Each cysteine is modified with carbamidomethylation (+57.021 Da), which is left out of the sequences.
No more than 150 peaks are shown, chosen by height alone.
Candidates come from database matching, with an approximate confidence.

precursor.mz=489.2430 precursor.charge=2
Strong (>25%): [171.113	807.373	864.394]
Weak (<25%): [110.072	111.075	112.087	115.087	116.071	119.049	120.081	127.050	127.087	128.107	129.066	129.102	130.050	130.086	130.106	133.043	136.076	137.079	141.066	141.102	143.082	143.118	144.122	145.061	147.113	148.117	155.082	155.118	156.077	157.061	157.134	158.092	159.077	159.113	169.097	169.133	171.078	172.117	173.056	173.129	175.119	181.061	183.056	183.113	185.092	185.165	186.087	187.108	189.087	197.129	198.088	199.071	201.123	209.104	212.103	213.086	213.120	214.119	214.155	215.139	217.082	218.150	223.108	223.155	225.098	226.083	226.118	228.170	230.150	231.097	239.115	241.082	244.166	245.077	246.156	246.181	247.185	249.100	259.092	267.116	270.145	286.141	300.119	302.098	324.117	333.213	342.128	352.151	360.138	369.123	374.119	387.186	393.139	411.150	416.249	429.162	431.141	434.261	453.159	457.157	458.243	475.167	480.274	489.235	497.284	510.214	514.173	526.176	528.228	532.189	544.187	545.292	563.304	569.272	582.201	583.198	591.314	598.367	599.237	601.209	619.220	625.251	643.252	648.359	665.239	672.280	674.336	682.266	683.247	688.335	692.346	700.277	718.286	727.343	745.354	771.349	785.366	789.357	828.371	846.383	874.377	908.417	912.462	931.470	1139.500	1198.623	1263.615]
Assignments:
m/z 147.113: y(1)
m/z 246.181: y(2)
m/z 333.213: y(3)
m/z 434.261: y(4)
m/z 563.304: y(5)
m/z 692.346: y(6)
m/z 807.373: y(7)
m/z 864.394: y(8)
m/z 171.113: b(2)
m/z 286.141: b(3)
m/z 129.102: y(1)-H2O
m/z 130.086: y(1)-NH3
m/z 228.170: y(2)-H2O
m/z 416.249: y(4)-H2O
m/z 545.292: y(5)-H2O
m/z 674.336: y(6)-H2O
m/z 789.357: y(7)-H2O
m/z 846.383: y(8)-H2O
m/z 143.118: a(2)
m/z 145.061: int(GD-CO)
m/z 159.113: int(SV-CO)
m/z 169.097: int(SV-H2O)
m/z 171.078: int(TS-H2O)
m/z 173.056: int(GD)
m/z 187.108: int(SV)
m/z 189.087: int(TS)
m/z 213.086: int(ET-H2O)
m/z 217.082: int(DE-CO)
m/z 231.097: int(ET)
m/z 241.082: int(EE-H2O)
m/z 245.077: int(DE)
m/z 259.092: int(EE)
m/z 302.098: int(GDE)
m/z 342.128: int(EET-H2O)
m/z 360.138: int(EET)
m/z 374.119: int(DEE)
m/z 431.141: int(GDEE)
m/z 475.167: int(DEET)
m/z 130.106: y(1)-H2O M+1
m/z 144.122: a(2) M+1
m/z 148.117: y(1) M+1
m/z 172.117: b(2) M+1
m/z 247.185: y(2) M+1
First choice: LGDEETSVK (99%)
Modified residues: none
Chemical formula: C40H68N10O18
Bonds covered: 8 of 8
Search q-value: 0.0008
Stretches of unproven order: none

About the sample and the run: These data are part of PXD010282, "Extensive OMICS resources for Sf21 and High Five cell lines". The study covers Spodoptera frugiperda and Trichoplusia ni. Proteolysis was carried out with trypsin. The peak lists were processed by MaxQuant, which moves fragments of known charge to their 1+ m/z.